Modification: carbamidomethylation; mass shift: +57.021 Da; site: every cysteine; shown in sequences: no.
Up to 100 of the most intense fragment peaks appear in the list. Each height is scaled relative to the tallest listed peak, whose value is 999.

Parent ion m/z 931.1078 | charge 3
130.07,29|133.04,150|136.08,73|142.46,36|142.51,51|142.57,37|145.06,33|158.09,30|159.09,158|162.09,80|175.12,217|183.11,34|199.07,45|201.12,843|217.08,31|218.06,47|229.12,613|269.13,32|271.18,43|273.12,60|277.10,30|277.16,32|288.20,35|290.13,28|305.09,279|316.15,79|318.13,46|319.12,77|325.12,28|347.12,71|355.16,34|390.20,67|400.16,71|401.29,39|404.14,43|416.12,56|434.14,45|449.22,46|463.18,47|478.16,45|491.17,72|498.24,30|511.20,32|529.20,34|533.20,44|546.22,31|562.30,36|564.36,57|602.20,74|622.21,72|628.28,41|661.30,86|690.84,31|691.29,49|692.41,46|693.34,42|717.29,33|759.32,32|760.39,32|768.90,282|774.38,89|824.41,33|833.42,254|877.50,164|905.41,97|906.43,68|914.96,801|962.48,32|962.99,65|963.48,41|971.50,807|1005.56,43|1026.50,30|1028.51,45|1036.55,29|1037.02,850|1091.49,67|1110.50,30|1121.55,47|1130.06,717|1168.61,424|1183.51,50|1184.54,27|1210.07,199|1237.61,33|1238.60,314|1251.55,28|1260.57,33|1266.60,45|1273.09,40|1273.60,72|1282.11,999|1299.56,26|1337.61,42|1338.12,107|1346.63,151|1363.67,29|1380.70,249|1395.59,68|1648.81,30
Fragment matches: y1 +R 175.12; y2 +L 288.20; y3 +L 401.29; y4 +Y 564.36; y5 +Q 692.41; y7 +GQ 877.50; y8 +Q 1005.56; y9 +Y 1168.61; y11 +PN(+0.98) 1380.70; y12 2+ +R 768.90; y13 2+ +E 833.42; y14 2+ +Y 914.96; y15 2+ +L 971.50; y16 2+ +M 1037.02; y17 2+ +W 1130.06; y18 2+ +C 1210.07; y19 2+ +G 1238.60; y20 2+ +S 1282.11; y21 2+ +E 1346.63; b2 +VE 229.12; b3 +S 316.15; b5 +GC 533.20; y1-NH3 158.09; y2-NH3 271.18; y11-NH3 1363.67; y12-NH3 2+ 760.39; y13-NH3 1648.81; y13-H2O 2+ 824.41; y14-NH3 2+ 906.43; y15-H2O 2+ 962.48; y15-NH3 2+ 962.99; y16-NH3 2+ 1028.51; y17-NH3 2+ 1121.55; y20-H2O 2+ 1273.09; y20-NH3 2+ 1273.60; y21-H2O 2+ 1337.61; y21-NH3 2+ 1338.12; b4-H2O 355.16; a2 201.12; int. SG 145.06; int. ES-H2O 199.07; int. ES 217.08; int. GC 218.06; int. LY 277.16; int. WM-CO 290.13; int. SGC 305.09; int. WM 318.13; int. CW-CO 319.12; int. CW 347.12; int. GCW 404.14; int. ESGC 434.14; int. YER 449.22; int. CWM 478.16; int. SGCW 491.17; int. ERPN(+0.98) 498.24; int. LYER 562.30; Imm-C(cam) 133.04; Imm-Y 136.08; Imm-W 159.09
What it could be:
#1 VESGCWMLYERPN(+0.98)YQGQQYLLR (confidence 98%)
Mods: deamidation on N13 | Chemical formula: C124H183N33O37S2 | Calculated monoisotopic mass: 2790.2894 Da | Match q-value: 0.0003 | Precursor neutral mass: 2790.302 Da

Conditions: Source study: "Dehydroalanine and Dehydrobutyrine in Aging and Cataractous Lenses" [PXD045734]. Organism(s): Homo sapiens. Sample details: material: lens fiber cells; extract: urea-insoluble fraction. Digested with trypsin. Spectra from Q Exactive, fragmentation method HCD.